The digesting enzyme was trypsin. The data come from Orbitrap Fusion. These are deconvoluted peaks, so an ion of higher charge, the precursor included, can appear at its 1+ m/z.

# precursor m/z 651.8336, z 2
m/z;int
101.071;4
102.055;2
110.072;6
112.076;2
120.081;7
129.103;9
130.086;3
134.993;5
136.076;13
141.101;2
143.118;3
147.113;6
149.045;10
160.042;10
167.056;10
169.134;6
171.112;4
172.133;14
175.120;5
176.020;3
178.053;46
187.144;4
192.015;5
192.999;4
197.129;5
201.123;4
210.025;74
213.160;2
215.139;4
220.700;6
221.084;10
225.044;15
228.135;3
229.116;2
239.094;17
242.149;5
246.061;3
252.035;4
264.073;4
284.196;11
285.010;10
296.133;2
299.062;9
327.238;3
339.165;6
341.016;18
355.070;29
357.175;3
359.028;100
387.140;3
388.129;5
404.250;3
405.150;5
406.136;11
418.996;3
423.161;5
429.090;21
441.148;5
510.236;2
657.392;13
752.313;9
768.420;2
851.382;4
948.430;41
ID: LGLAPVGC[Carbamidomethyl]WSSR - highly likely
Modified residues: carbamidomethylation on C8
Intensity explained: 12%
Measured neutral mass: 1301.653 Da
Residues whose order the peaks leave open: L1-G2, G7-C8, W9-S11
Fragment matches: 143.118 a2+ | 171.112 b2+ | 175.120 y1+ | 284.196 b3+ | 510.236 y9++ | 752.313 y6+ | 768.420 b8+ | 851.382 y7+ | 948.430 y8+